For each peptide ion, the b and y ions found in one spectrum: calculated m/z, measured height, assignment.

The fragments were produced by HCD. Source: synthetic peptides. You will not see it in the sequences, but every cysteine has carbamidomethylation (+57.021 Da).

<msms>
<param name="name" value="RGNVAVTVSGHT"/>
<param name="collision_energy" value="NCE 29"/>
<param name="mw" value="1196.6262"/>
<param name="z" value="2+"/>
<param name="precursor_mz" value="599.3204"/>
<mass_to_charge>120.066 257.124 299.177 314.146 328.173 349.701 399.235 401.178 427.241 442.751 471.262 498.278 500.246 539.791 597.347 601.294 698.394 700.362 771.400 797.463 884.495 941.516 1041.532</mass_to_charge>
<y>1 39 1 17 2 5 3 30 4 2 1 8 8 96 28 14 15 2 3 30 26 100 1</y>
<assignment>"y1" "y2" "b6++" "y3" "b3" "b7++" "b8++" "y4" "b4" "b9++" "b10++" "b5" "y5" "b11++" "b6" "y6" "b7" "y7" "y8" "b8" "b9" "b10" "y11"</assignment>
</msms>

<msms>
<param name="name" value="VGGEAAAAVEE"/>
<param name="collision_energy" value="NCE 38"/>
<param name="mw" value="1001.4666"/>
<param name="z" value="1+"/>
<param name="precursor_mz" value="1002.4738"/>
<mass_to_charge>148.060 157.097 214.119 277.103 343.161 414.198 485.235 556.273 627.310</mass_to_charge>
<y>5 13 100 6 39 24 24 26 10</y>
<assignment>"y1" "b2" "b3" "y2" "b4" "b5" "b6" "b7" "b8"</assignment>
</msms>

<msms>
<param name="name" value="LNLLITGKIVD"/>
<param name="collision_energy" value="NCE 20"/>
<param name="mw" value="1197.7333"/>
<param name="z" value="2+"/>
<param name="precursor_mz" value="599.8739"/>
<mass_to_charge>134.045 228.134 233.113 341.218 427.279 454.302 474.292 483.821 486.310 531.314 533.355 543.332 567.386 632.361 668.434 745.445 853.551 858.529 966.635 971.614 1065.703 1085.656</mass_to_charge>
<y>13 62 44 81 3 60 4 21 6 37 40 2 36 84 11 100 12 48 78 25 12 3</y>
<assignment>"y1" "b2" "y2" "b3" "b8++" "b4" "y4" "b9++" "y9++" "y5" "b10++" "y10++" "b5" "y6" "b6" "y7" "b8" "y8" "b9" "y9" "b10" "y10"</assignment>
</msms>

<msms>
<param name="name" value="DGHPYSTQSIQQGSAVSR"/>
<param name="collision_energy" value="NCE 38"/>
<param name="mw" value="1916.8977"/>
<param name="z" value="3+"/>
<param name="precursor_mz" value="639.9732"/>
<mass_to_charge>175.119 262.151 310.115 361.219 407.167 432.257 443.688 487.204 519.289 570.231 576.310 657.263 704.369 758.310 832.427 886.369 973.401 1032.543 1086.485</mass_to_charge>
<y>57 23 58 15 7 20 3 5 19 23 100 15 66 10 63 14 21 4 4</y>
<assignment>"y1" "y2" "b3" "y3" "b4" "y4" "b8++" "b9++" "y5" "b5" "y6" "b6" "y7" "b7" "y8" "b8" "b9" "y10" "b10"</assignment>
</msms>

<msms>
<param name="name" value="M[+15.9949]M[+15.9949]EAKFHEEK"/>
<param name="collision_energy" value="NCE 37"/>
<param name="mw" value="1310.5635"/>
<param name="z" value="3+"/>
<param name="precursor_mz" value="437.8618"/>
<mass_to_charge>147.113 271.632 276.155 405.198 444.732 542.257 689.325</mass_to_charge>
<y>100 30 32 35 25 85 37</y>
<assignment>"y1" "y4++" "y2" "y3" "y7++" "y4" "y5"</assignment>
</msms>

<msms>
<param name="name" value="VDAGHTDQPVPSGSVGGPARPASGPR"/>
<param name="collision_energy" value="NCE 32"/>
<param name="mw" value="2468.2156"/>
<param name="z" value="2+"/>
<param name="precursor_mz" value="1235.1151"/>
<mass_to_charge>175.119 272.172 329.193 480.220 581.268 584.315 696.295 725.381 823.442 824.353 887.471 921.406 944.985 995.509 1020.474 1022.549 1064.038 1092.549 1128.067 1449.756 1645.877 1773.935 1885.915</mass_to_charge>
<y>1 1 2 4 2 7 11 1 5 7 100 2 3 1 7 1 2 2 92 3 2 3 1</y>
<assignment>"y1" "y2" "y3" "b5" "b6" "y6" "b7" "y16++" "y18++" "b8" "y19++" "b9" "y20++" "y21++" "b10" "y11" "y22++" "y23++" "y24++" "y16" "y18" "y19" "b20"</assignment>
</msms>

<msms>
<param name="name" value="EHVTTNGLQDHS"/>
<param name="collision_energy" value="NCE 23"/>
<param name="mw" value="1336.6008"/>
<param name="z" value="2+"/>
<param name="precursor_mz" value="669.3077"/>
<mass_to_charge>243.109 267.109 358.136 366.177 467.225 486.194 536.257 568.273 599.278 604.786 616.786 656.300 770.343 852.421 871.390 972.438 980.480 1071.506 1095.506</mass_to_charge>
<y>8 68 6 68 12 7 9 4 3 28 20 10 18 5 30 100 4 71 7</y>
<assignment>"y2" "b2" "y3" "b3" "b4" "y4" "y10++" "b5" "y5" "y11++" "b11++" "y6" "y7" "b8" "y8" "y9" "b9" "y10" "b10"</assignment>
</msms>

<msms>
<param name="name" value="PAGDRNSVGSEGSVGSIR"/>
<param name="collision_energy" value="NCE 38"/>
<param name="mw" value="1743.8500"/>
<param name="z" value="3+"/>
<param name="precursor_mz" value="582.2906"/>
<mass_to_charge>169.097 175.119 226.119 288.203 349.664 427.709 432.257 531.325 618.357 675.378 698.322 702.863 788.887 797.390 804.421 824.406 854.411 891.453 941.444 948.474 1070.486</mass_to_charge>
<y>48 66 34 9 28 11 68 32 27 100 29 15 68 13 19 86 20 16 15 66 10</y>
<assignment>"b2" "y1" "b3" "y2" "b7++" "b9++" "y4" "y5" "y6" "y7" "b7" "y14++" "y16++" "b8" "y8" "y17++" "b9" "y9" "b10" "y10" "b11"</assignment>
</msms>

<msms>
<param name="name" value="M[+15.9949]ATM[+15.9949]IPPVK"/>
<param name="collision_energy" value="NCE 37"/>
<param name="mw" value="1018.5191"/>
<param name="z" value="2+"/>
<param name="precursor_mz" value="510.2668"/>
<mass_to_charge>147.113 219.080 246.181 320.127 343.234 401.231 440.287 467.163 553.371 580.247 677.300 700.406 801.454 872.491</mass_to_charge>
<y>20 17 4 5 17 1 100 5 9 5 1 5 8 2</y>
<assignment>"y1" "b2" "y2" "b3" "y3" "y7++" "y4" "b4" "y5" "b5" "b6" "y6" "y7" "y8"</assignment>
</msms>